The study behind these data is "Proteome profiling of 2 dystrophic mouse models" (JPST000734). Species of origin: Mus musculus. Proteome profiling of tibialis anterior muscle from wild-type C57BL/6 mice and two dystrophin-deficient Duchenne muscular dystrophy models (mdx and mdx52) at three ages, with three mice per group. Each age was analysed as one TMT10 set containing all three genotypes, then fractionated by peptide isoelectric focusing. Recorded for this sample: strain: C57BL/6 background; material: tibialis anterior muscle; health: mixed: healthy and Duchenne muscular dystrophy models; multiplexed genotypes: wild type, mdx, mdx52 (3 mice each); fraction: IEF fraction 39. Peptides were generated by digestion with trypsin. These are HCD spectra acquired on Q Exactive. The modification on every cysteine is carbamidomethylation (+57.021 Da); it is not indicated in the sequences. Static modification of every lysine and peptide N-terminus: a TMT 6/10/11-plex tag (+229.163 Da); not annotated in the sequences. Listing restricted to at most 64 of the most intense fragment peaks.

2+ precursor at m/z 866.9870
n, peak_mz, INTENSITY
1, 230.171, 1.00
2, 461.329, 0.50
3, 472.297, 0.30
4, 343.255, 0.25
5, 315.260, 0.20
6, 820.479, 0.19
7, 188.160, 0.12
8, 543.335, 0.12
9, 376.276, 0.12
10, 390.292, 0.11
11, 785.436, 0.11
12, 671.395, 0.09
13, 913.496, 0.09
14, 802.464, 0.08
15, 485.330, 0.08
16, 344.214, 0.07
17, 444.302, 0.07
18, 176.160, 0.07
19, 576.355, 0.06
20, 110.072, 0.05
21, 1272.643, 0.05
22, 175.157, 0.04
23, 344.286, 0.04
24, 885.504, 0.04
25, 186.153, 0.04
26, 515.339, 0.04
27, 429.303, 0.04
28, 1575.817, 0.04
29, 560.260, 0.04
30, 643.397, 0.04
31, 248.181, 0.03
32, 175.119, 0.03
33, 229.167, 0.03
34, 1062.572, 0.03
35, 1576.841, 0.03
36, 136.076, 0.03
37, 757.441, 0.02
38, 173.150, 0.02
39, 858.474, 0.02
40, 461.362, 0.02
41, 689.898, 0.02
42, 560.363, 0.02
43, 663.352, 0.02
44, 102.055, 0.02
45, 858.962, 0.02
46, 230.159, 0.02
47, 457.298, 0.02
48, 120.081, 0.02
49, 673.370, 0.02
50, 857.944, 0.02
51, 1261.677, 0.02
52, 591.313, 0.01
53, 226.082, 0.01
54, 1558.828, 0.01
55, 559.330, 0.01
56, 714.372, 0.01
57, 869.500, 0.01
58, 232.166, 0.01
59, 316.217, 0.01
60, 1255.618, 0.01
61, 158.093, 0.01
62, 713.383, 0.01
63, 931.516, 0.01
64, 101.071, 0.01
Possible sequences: not identified